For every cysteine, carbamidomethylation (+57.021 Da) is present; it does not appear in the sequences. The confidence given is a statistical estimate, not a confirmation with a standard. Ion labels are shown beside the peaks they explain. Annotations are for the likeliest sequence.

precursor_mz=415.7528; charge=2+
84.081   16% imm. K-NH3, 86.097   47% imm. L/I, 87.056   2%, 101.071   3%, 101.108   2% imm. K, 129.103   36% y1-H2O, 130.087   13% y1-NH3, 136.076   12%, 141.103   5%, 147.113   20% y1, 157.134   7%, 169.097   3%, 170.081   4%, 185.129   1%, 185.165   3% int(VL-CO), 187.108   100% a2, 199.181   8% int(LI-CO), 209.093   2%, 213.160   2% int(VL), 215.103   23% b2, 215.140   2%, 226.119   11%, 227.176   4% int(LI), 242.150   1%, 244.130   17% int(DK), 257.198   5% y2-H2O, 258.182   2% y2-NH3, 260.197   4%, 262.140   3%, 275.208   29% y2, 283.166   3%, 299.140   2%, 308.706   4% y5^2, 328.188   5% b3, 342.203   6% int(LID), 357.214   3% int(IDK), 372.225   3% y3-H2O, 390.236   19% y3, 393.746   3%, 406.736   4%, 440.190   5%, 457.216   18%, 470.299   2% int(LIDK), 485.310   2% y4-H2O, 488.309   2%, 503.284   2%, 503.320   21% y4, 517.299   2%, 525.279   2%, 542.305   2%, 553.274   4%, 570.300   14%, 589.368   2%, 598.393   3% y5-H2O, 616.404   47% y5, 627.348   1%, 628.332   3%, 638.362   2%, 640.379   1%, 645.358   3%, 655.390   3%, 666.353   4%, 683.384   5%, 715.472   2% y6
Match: N[+0.9840]VLIDKK
Reliability: 0.99
PTMs: deamidation on N1
Theoretical neutral mass: 829.4909 Da
Precursor error: +0.2 ppm
Explained intensity: 75%

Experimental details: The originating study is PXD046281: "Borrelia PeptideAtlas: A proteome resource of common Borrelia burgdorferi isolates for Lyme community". The sample derives from Borreliella burgdorferi. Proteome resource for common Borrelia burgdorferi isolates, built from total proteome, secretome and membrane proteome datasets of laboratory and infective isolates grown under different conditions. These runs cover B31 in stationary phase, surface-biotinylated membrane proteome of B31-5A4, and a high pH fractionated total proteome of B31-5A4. Recorded for this sample: run type: fraction series; strain: B31-5A4; extract: total proteome, high pH reversed-phase fractionation; fraction: fraction 8.